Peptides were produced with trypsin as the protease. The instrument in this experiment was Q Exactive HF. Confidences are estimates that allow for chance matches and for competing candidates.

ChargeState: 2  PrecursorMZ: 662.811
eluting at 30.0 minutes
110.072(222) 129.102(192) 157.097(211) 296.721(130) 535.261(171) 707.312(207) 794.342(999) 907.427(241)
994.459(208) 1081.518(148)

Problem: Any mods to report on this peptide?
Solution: No.

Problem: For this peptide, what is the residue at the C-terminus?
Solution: R = arginine.

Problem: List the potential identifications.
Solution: VGSSSISGDSSWR (secure)

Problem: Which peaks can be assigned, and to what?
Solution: 535.26 y4+, 707.31 y6+, 794.34 y7+, 907.43 y8+, 994.46 y9+, 157.10 b2+, 129.10 a2+